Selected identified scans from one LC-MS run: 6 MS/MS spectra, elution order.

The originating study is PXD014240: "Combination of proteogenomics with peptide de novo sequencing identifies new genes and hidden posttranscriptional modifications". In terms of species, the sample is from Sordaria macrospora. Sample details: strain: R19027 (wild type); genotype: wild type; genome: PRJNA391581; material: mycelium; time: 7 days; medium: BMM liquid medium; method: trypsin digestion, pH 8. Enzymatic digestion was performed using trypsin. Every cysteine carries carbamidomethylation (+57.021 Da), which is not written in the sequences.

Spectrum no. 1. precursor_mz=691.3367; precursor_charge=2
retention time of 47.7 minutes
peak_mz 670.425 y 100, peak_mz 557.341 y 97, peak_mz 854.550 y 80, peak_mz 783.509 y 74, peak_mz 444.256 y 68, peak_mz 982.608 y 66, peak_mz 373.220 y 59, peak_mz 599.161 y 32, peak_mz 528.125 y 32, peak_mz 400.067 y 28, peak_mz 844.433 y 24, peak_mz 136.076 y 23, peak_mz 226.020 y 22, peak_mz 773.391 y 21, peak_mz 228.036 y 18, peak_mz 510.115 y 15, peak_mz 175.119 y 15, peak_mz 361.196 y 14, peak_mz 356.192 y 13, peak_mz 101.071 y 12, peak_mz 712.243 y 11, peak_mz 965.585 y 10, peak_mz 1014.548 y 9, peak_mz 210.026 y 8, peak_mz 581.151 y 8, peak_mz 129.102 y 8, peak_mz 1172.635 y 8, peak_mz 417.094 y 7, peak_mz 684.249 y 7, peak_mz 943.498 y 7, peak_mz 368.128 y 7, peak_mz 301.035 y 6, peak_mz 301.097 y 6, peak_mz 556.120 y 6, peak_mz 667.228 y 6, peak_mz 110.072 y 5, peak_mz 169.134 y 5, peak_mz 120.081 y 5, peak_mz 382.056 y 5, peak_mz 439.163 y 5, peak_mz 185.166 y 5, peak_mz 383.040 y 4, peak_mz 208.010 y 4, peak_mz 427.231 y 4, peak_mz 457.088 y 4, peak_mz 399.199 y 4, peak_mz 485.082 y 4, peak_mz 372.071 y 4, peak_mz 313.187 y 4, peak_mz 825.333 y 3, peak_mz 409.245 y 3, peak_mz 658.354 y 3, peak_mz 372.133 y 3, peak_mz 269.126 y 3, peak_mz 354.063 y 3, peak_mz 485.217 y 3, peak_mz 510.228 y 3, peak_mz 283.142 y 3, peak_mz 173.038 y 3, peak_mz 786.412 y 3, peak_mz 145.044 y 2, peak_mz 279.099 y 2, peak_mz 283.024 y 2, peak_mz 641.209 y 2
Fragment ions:
175.119 y1 +R
361.196 y2 +W
773.391 y6
844.433 y7 +A
943.498 y8 +V
1014.548 y9 +A
368.128 b3 +YGM[Oxidation]
439.163 b4 +A
136.076 imm. Y
Putative peptide: YGM[Oxidation]AVAPVTDWR (highly likely, 90%)
Mods: oxidation on M3
Protein match: Probable dipeptidyl-aminopeptidase B (SMACR_05958, A0A8S8ZUQ2)
Precursor neutral mass: 1380.659 Da
Order not fixed by the main ion series: Y1-M3, P7-D10

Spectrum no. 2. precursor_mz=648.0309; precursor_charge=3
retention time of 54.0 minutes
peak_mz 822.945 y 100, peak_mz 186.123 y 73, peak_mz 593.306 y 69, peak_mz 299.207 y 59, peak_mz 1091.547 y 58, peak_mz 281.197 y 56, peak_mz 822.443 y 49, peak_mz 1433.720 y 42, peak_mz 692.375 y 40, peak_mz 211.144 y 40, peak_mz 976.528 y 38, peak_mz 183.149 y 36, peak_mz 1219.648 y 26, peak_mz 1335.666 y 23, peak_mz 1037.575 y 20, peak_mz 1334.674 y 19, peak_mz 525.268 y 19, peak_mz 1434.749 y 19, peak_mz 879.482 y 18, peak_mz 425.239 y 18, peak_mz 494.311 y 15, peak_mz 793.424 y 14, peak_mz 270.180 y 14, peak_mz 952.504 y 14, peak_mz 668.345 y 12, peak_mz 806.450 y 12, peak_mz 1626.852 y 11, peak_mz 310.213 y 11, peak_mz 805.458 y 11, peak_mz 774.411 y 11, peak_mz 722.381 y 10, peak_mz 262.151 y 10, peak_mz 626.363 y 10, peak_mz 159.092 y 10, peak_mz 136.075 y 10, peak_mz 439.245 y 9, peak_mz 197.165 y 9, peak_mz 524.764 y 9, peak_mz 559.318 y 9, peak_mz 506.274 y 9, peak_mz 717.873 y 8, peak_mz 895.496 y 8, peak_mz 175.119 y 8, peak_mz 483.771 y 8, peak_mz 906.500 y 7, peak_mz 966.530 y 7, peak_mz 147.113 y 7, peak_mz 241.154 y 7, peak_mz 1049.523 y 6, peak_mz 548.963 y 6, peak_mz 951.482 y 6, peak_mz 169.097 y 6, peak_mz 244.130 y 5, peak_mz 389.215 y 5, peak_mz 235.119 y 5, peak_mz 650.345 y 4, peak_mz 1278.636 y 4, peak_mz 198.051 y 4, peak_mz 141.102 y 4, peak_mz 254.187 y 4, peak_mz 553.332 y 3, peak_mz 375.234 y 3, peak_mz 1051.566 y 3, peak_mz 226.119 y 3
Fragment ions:
175.119 y1 +R
262.151 y2 +S
375.234 y3 +I
506.274 y4 +M
593.306 y5 +S
692.375 y6 +V
805.458 y7 +L
976.528 y9 +GN
1091.547 y10 +D
1219.648 y11 +K
1334.674 y12 +D
822.443 y15^2 +PIV
186.123 b2 +GK
299.207 b3 +L
1626.852 y15-NH3
169.097 b2-NH3
281.197 b3-H2O
141.102 b3-H2O^2
183.149 internal LP-CO
211.144 internal LP
244.130 internal DK
310.213 internal PIV
425.239 internal PIVD
553.332 internal PIVDK
Putative peptide: GKLPIVDKDGNLVSMISR (almost certain, 99%)
Mods: none
Protein match: Inosine-5'-monophosphate dehydrogenase (SMACR_02848, A0A8S8ZTT4)
Precursor neutral mass: 1941.071 Da
Order not fixed by the main ion series: G1-K2, P4-V6, G10-N11

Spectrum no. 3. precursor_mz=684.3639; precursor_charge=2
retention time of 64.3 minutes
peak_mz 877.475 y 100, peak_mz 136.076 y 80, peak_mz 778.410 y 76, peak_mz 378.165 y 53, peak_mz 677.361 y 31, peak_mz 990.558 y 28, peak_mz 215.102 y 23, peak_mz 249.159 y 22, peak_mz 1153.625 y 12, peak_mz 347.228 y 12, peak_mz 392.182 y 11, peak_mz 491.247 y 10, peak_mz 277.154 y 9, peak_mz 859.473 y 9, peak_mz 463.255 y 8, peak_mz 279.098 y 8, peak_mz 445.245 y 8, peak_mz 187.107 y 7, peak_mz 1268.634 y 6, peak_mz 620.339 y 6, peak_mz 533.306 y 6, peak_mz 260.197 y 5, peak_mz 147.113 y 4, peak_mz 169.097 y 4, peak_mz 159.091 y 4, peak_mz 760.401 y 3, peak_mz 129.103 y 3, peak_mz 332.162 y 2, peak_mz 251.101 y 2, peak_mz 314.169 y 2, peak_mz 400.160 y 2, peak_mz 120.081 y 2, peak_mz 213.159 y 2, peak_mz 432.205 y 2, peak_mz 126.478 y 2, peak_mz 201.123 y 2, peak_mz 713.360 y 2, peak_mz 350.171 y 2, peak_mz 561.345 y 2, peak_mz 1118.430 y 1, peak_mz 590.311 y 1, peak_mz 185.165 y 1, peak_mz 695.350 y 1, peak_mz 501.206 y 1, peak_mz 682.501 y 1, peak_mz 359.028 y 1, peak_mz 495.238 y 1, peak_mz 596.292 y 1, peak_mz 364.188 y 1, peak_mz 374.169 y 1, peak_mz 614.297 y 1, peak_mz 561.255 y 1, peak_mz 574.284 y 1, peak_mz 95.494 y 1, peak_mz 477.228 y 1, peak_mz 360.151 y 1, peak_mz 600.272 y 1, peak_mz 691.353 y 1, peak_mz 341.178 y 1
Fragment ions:
147.113 y1 +K
260.197 y2 +L
347.228 y3 +S
533.306 y4 +W
620.339 y5 +S
677.361 y6 +G
778.410 y7 +T
877.475 y8 +V
990.558 y9 +I
1153.625 y10 +Y
1268.634 y11 +D
215.102 b2 +VD
378.165 b3 +Y
491.247 b4 +I
590.311 b5 +V
129.103 y1-H2O
760.401 y7-H2O
859.473 y8-H2O
360.151 b3-H2O
187.107 a2
350.171 a3
463.255 a4
185.165 internal IV-CO
201.123 internal VT
213.159 internal IV
249.159 internal YI-CO
251.101 internal DY-CO
277.154 internal YI
279.098 internal DY
392.182 internal DYI
136.076 imm. Y
159.091 imm. W
Putative peptide: VDYIVTGSWSLK (almost certain, 99%)
Mods: none
Protein match: phosphoserine transaminase (SMACR_04494, A0A8S9A163)
Precursor neutral mass: 1366.713 Da
Order not fixed by the main ion series: none

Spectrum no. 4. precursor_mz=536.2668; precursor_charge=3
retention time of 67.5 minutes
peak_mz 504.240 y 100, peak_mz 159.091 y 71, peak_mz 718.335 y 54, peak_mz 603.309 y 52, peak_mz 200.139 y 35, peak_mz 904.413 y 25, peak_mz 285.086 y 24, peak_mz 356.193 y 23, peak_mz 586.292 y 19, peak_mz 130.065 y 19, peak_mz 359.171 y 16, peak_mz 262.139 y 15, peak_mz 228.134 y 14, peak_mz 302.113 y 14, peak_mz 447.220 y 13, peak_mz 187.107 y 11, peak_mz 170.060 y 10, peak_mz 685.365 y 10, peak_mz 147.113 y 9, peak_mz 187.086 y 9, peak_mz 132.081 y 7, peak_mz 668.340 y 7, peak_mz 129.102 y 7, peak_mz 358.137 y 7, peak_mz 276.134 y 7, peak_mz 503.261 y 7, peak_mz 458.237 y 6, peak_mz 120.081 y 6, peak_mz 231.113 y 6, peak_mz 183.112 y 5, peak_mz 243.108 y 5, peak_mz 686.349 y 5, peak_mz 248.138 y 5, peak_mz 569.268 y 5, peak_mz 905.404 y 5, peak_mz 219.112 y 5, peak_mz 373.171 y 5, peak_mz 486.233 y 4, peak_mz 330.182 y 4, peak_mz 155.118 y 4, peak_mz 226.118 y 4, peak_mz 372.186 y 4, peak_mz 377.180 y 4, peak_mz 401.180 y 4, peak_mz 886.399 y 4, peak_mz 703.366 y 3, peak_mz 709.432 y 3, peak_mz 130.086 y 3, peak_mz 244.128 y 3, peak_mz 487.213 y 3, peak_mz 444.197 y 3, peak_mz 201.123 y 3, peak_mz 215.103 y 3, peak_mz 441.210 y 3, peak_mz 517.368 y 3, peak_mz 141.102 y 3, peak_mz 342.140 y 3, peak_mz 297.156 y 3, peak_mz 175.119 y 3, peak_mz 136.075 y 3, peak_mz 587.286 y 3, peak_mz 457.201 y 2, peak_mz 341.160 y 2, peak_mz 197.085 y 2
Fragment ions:
147.113 y1 +K
262.139 y2 +D
447.220 y4 +GQ
504.240 y5 +G
603.309 y6 +V
718.335 y7 +D
904.413 y8 +W
228.134 b2 +NI
356.193 b3 +Q
503.261 b4 +F
129.102 y1-H2O
130.086 y1-NH3
244.128 y2-H2O
372.186 y3-H2O
373.171 y3-NH3
187.086 y3-NH3^2
487.213 y5-NH3
886.399 y8-H2O
444.197 y8-NH3^2
486.233 b4-NH3
586.292 b5-H2O
587.286 b5-NH3
685.365 b6-H2O
686.349 b6-NH3
200.139 a2
183.112 internal TV-H2O
187.107 internal DV-CO
201.123 internal TV
215.103 internal DV
243.108 internal GGQ
248.138 internal QF-CO
276.134 internal QF
302.113 internal WD
358.137 internal GGQD
359.171 internal QFT-H2O
377.180 internal QFT
401.180 internal VWD
120.081 imm. F
159.091 imm. W
Putative peptide: NIQFTVWDVGGQDK (almost certain, 99%)
Mods: none
Protein match: ADP-ribosylation factor (SMACR_01609, A0A8S9A3R3)
Precursor neutral mass: 1605.779 Da
Order not fixed by the main ion series: N1-I2, T5-V6, G11-Q12

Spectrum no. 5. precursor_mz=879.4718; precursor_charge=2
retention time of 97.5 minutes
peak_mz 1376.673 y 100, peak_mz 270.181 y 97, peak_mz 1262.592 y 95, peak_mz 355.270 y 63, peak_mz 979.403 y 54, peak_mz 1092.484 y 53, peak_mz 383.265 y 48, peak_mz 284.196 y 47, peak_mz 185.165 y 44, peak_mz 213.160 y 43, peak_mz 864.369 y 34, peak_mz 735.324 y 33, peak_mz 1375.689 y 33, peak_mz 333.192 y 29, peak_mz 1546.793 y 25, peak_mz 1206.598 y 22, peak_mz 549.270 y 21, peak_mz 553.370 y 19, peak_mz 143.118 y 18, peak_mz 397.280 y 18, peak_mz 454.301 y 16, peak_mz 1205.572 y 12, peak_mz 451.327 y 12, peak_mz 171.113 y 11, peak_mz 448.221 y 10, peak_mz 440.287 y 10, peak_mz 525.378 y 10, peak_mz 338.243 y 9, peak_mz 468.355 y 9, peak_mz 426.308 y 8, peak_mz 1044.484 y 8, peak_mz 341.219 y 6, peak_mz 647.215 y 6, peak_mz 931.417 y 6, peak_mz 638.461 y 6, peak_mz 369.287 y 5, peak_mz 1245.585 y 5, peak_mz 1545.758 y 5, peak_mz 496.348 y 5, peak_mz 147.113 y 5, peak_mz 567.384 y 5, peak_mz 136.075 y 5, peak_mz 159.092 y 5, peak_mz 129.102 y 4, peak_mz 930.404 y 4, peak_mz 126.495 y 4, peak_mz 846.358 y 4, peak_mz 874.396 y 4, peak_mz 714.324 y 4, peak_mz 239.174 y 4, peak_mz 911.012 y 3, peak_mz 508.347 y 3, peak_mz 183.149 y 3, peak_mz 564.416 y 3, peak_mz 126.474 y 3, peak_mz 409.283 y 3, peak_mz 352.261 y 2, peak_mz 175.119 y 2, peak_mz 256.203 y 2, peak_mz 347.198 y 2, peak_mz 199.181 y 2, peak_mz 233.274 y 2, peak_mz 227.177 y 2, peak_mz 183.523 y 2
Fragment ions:
147.113 y1 +K
333.192 y2 +W
448.221 y3 +D
549.270 y4 +T
735.324 y6 +GE
864.369 y7 +E
979.403 y8 +D
1092.484 y9 +I
1205.572 y10 +L
1262.592 y11 +G
1375.689 y12 +L
1545.758 y14 +GI
213.160 b2 +VL
270.181 b3 +G
383.265 b4 +I
496.348 b5 +L
553.370 b6 +G
129.102 y1-H2O
846.358 y7-H2O
185.165 a2
355.270 a4
468.355 a5
525.378 a6
143.118 internal LG-CO
171.113 internal LG
199.181 internal IL-CO
227.177 internal IL
284.196 internal LGI
341.219 internal GILG
397.280 internal LGIL
159.092 imm. W
Putative peptide: VLGILGLIDEGETDWK (almost certain, 99%)
Mods: none
Protein match: inorganic diphosphatase (SMACR_08112, A0A8S8ZD25)
Precursor neutral mass: 1756.929 Da
Order not fixed by the main ion series: V1-L2, G11-E12

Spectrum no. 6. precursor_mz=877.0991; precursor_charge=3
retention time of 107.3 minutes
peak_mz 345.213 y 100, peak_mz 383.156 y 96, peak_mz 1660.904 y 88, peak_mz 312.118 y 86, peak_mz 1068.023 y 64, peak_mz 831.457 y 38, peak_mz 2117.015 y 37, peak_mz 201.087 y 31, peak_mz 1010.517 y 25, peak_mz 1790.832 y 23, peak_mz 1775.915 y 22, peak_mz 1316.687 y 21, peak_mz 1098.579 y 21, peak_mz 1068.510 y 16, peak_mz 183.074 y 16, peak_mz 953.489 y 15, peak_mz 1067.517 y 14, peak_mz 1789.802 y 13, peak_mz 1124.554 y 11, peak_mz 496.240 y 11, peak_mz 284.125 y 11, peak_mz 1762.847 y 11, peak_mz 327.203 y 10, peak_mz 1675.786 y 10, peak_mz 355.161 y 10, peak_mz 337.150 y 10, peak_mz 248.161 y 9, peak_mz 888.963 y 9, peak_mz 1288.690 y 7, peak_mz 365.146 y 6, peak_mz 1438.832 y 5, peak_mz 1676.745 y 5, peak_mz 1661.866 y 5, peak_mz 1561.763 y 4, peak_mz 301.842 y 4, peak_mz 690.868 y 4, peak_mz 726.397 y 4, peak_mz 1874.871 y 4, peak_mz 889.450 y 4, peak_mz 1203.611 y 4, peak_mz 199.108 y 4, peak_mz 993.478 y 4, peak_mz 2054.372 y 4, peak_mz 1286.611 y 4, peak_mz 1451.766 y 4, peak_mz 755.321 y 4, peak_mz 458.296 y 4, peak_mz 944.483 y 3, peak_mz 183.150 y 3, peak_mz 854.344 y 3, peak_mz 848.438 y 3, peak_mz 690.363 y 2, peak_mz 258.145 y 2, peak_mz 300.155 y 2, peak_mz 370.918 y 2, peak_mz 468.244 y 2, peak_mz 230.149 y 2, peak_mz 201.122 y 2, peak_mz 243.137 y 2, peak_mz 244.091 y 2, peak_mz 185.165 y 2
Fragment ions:
248.161 y2 +TK
345.213 y3 +P
458.296 y4 +I
848.438 y7 +EFN
690.363 y11^2
1660.904 y14 +PIA
1775.915 y15 +D
1067.517 y18^2 +DNE
183.074 b2 +[Gln->pyro-Glu]-QA
312.118 b3 +E
383.156 b4 +A
496.240 b5 +L
854.344 b8 +DNE
230.149 y2-H2O
327.203 y3-H2O
944.483 y16-NH3^2
2117.015 y18-NH3
365.146 b4-H2O
284.125 a3
355.161 a4
468.244 a5
199.108 internal PT
201.087 internal AE
244.091 internal NE
300.155 internal ALD
Putative peptide: [Gln->pyro-Glu]-QAEALDNEDPIAFIRDEFNIPTK (almost certain, 99%)
Mods: cyclisation to pyroglutamate on the N-terminus
Protein match: Kynureninase (BNA5, A0A8S8ZVG0)
Precursor neutral mass: 2628.275 Da
Order not fixed by the main ion series: Q1-A2, D6-E8, P10-A12, F13-D16, E17-N19, T22-K23